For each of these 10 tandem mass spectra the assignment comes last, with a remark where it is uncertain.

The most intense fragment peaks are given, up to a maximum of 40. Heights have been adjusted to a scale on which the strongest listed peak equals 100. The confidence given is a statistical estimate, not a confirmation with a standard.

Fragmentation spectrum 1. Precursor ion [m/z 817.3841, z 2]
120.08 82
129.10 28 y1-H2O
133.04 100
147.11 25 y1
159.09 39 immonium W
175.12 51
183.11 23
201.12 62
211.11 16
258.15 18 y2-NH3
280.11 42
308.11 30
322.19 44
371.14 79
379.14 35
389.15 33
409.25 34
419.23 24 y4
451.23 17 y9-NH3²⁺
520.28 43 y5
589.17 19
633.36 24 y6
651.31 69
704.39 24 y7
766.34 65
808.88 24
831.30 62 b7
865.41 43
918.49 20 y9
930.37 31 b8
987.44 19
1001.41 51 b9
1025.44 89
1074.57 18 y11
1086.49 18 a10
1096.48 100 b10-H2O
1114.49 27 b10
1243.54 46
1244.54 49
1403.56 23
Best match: M(+15.99)D(-18.01)EWGVDVALTGSQK - 35% / M(+15.99)DE(-18.01)WGVDVALTGSQK - 30% / MD(-18.01)EW(+15.99)GVDVALTGSQK - 25%
Too few site-determining ions to place the modification firmly.

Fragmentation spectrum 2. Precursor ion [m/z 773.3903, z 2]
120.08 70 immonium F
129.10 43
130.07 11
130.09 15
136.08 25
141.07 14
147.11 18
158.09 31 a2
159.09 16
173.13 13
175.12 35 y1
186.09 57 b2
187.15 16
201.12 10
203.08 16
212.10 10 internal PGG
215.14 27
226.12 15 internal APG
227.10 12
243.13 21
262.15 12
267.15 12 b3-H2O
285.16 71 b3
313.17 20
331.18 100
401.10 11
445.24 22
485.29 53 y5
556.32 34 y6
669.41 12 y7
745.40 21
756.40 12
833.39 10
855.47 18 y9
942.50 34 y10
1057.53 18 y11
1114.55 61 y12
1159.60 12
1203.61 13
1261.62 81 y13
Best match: NAVFGDSS(+27.99)ALAPGGVR - 85%
Calculated mass: 1544.7583 Da | Precursor mass error: +5.0 ppm | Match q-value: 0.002

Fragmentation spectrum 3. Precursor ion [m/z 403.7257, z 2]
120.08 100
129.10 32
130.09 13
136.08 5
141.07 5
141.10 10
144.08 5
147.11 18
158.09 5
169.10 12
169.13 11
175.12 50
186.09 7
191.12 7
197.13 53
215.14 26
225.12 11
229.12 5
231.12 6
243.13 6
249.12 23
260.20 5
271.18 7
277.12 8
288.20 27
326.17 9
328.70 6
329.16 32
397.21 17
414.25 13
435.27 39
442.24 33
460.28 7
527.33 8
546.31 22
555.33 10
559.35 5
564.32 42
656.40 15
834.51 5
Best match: unassigned

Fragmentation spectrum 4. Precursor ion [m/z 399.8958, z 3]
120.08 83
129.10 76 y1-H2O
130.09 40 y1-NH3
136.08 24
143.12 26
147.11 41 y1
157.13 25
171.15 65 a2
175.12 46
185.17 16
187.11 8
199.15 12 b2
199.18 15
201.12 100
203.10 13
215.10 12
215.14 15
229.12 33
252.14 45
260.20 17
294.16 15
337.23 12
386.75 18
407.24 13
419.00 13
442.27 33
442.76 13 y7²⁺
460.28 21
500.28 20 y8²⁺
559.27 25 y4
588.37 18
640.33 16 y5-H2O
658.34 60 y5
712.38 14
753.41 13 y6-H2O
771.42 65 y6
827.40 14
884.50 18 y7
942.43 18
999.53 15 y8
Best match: VVDLIVH(+57.02)MSK - 65% / VVDLIVHM(+57.02)SK - 10%
Too few site-determining ions to place the modification firmly.

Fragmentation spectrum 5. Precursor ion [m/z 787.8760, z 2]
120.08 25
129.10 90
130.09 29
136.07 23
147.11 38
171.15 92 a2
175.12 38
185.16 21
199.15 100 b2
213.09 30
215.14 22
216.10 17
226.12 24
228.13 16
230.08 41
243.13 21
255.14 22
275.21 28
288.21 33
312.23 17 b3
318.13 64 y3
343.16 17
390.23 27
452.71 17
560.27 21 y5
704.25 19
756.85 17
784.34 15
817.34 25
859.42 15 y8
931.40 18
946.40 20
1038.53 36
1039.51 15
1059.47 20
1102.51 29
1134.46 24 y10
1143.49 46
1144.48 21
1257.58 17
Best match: VVIEDC(+57.02)GELKNPS(+27.99)S - 20% / VVIEDC(+57.02)GELKNPSS(+27.99) - 20%
Too few site-determining ions to place the modification firmly.

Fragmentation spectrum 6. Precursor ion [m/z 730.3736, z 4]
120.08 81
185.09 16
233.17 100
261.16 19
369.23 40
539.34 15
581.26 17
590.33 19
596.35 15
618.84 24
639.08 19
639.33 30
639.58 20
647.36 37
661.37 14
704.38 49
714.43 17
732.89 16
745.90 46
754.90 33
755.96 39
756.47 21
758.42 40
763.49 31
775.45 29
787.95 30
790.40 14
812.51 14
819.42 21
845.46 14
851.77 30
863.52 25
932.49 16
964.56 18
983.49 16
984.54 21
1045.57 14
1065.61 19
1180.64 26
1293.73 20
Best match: not identified

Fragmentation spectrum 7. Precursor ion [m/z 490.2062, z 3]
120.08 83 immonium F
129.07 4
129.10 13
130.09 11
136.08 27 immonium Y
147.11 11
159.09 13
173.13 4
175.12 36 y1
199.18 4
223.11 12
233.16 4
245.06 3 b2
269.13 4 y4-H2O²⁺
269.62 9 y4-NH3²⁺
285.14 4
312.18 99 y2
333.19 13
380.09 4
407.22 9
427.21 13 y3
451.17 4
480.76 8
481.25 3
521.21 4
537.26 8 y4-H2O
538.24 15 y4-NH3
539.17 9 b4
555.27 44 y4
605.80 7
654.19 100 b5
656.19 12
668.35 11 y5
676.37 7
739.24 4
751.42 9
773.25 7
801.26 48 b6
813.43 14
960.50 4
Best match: M(+15.99)D(-18.01)YMDFIQDHR - 65% / MD(-18.01)YM(+15.99)DFIQDHR - 15% / M(+15.99)DYMD(-18.01)FIQDHR - 5%
Too few site-determining ions to place the modification firmly.

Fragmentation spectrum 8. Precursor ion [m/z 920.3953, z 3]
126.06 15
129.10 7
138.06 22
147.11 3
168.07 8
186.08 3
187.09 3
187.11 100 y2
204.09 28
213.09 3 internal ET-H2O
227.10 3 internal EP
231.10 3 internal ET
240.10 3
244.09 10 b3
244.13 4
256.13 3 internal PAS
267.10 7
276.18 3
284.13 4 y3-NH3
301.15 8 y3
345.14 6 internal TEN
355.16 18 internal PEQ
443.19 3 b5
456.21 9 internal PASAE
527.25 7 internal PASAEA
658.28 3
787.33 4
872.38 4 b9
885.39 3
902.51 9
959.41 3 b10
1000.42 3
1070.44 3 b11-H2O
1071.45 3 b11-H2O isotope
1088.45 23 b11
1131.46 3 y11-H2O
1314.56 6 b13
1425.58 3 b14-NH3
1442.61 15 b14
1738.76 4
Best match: GGEQADEGKSEPEQPASAEAMETENPA - 90%
Calculated mass: 2758.1512 Da | Precursor mass error: +4.7 ppm | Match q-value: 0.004

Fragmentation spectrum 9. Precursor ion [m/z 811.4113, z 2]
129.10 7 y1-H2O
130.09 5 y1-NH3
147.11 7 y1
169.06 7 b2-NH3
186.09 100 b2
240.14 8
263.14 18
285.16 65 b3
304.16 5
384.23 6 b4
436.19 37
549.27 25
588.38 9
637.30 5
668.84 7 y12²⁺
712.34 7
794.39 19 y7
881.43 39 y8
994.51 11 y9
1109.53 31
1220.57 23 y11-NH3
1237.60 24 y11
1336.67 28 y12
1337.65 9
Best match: GQVVQDISSTSDEKK via the M+1 peak - 99%
Calculated mass: 1619.8002 Da | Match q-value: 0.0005

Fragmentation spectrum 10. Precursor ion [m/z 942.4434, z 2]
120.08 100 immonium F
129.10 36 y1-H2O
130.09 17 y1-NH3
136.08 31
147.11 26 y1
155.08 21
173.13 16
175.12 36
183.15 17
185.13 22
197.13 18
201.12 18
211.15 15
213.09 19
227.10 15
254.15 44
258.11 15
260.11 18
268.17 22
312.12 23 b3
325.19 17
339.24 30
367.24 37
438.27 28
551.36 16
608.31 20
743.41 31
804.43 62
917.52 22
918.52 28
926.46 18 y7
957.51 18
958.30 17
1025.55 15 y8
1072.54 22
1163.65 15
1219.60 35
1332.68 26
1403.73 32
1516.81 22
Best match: (+27.99)-APDFEAEAVFDQEFIK - 35%

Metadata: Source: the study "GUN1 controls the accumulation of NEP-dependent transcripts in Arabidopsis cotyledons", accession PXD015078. The sample was obtained from Arabidopsis thaliana. Soluble proteins from ground 6 DAS seedlings in HEPES buffer, short SDS-PAGE, in-gel trypsin digestion; nanoLC on a 40 cm C18 column, 60 min gradient, Q Exactive HF DDA (top 30). Proteins were subjected to digestion with trypsin.